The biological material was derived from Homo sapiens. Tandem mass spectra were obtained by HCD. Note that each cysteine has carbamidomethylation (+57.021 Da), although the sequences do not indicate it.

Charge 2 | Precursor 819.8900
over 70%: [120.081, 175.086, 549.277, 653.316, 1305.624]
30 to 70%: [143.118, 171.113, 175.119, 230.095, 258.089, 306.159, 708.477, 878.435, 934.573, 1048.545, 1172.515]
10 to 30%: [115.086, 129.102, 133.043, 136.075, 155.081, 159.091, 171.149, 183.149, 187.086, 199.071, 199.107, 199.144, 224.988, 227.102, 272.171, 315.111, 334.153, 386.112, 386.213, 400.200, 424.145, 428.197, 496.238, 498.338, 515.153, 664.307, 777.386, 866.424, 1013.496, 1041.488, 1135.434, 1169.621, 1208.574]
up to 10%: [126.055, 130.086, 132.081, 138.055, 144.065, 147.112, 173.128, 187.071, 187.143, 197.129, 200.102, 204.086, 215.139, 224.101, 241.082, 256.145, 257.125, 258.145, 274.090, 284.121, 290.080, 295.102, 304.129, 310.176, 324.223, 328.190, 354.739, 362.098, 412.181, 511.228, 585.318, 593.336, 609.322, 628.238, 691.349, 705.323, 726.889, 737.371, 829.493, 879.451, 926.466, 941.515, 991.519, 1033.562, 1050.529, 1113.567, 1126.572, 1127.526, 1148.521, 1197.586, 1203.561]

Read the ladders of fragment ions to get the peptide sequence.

With m/z 819.8900 and charge 2+, the precursor has a neutral mass of 1637.765 Da.

Reading the y ions from the C-terminus, with water plus a proton (19.018) as the start:
y1 175.119: +156.101 = R
y3 386.213: +211.094 = a gap consistent with N + P
y4 549.277: +163.064 = Y
y5 664.307: +115.030 = D
y6 777.386: +113.079 = L/I
y7 878.435: +101.049 = T
y8 991.519: +113.084 = L/I
y9 1048.545: +57.026 = G
y10 1208.574: +160.029 = C(+57.02)
y11 1305.624: +97.050 = P
Step from the last y ion to MH+: 333.15 = a gap consistent with F + W

Partial sequence: [gap 333.15]PCGLTLDY[gap 211.094]R. L stands for leucine or isoleucine, which have the same mass.

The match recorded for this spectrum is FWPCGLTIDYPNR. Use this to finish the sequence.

333.15 Da is FW, whose residues add up to 333.148.
211.094 Da is PN, whose residues add up to 211.096.
Its calculated mass is 1637.766 Da, and the precursor gives 1637.765.

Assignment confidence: 99%
Matched peaks: 1305.62 (y11), 120.08 (Imm-F), 549.28 (y4), 653.32 (y11²⁺), 1048.55 (y9), 306.16 (a2), 878.44 (y7), 175.12 (y1), 1208.57 (y10), 334.15 (b2), 386.21 (y3), 315.11 (internal PCG), 777.39 (y6), 136.08 (Imm-Y), 159.09 (Imm-W), 133.04 (Imm-C(cam)), 664.31 (y5), 428.20 (internal PCGL), 991.52 (y8)